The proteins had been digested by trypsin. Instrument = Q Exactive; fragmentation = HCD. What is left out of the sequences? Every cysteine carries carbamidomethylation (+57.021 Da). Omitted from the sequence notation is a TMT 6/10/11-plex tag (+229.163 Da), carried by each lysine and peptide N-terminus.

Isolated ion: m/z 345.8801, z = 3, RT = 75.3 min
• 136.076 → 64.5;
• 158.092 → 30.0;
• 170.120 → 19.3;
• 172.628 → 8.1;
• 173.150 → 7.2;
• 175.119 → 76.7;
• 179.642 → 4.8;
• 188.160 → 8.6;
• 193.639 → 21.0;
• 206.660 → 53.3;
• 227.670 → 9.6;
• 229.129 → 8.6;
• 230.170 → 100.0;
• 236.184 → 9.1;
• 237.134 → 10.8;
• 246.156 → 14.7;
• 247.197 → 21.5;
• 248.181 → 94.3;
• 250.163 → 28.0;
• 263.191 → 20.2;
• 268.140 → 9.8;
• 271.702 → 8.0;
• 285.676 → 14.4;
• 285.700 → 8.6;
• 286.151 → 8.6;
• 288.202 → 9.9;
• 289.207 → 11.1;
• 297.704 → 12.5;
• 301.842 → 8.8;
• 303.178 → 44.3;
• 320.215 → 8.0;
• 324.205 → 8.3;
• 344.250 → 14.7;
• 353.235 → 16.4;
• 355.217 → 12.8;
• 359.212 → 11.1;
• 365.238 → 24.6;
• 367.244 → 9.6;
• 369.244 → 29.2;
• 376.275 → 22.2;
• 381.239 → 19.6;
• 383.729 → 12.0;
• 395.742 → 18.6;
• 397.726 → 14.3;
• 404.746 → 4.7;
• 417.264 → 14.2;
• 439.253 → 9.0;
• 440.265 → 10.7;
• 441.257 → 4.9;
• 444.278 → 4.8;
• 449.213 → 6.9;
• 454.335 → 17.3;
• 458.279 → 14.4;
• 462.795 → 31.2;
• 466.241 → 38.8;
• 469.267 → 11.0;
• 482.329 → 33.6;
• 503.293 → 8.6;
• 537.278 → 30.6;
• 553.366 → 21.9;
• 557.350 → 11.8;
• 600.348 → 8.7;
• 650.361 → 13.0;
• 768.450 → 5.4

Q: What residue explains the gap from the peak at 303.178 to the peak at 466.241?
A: gap=163.063; residue=tyrosine (Y); residue mass=163.063

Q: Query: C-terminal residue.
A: That is arginine (R).

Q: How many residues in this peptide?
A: 7 amino acid residues.

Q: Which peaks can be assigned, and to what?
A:
175.119 → y(1)+
246.156 → y(2)+
303.178 → y(3)+
466.241 → y(4)+
537.278 → y(5)+
650.361 → y(6)+
193.639 → b(1)++
285.700 → b(3)++
395.742 → b(5)++
158.092 → y(1)-NH3+
229.129 → y(2)-NH3+
286.151 → y(3)-NH3+
449.213 → y(4)-NH3+
482.329 → b(2)-NH3+
553.366 → b(3)-NH3+
136.076 → imm. Y
230.170 → whole tag

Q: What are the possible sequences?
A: RIAYGAR, secure, 99%

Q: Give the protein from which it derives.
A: Electron transfer flavoprotein-ubiquinone oxidoreductase, mitochondrial (ETFDH, Q16134), residues 358 to 364.